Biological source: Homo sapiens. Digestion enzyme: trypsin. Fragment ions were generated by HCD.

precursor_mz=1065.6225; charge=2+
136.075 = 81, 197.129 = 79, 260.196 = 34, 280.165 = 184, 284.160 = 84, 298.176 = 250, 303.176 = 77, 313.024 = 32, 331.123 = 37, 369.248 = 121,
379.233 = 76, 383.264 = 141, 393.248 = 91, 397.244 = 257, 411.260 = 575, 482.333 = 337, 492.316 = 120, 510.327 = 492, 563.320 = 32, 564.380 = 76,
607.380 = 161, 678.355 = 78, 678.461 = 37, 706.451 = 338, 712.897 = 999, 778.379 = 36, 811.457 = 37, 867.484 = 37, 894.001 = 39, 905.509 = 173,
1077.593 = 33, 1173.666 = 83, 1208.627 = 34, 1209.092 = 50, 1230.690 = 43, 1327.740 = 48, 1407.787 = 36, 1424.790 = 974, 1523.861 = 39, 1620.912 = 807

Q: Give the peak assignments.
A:
303.176 y2 +QR
678.355 y5 +FVE
1173.666 y10
1230.690 y11 +G
1327.740 y12 +P
1424.790 y13 +P
712.897 y13++
1523.861 y14 +V
1620.912 y15 +P
197.129 b2 +VP
284.160 b3 +S
397.244 b4 +L
510.327 b5 +L
607.380 b6 +P
706.451 b7 +V
379.233 b4-H2O
492.316 b5-H2O
369.248 a4
482.333 a5
280.165 internal-PSL-H2O
298.176 internal-PSL
411.260 internal-PSLL
563.320 internal-PPGPTL

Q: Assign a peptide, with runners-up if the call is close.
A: {"VPSLLPVPPGPTLLAFVEQR": "99%"}

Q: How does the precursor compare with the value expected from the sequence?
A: The calculated m/z comes out at 1065.6197, for an error of +2.6 ppm.

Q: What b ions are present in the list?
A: b2, b3, b4, b5, b6 and b7.

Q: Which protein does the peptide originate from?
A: Sialidase-4 (NEU4, Q8WWR8), residues 24 to 43.

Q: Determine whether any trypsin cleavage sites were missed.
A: Missed sites: 0.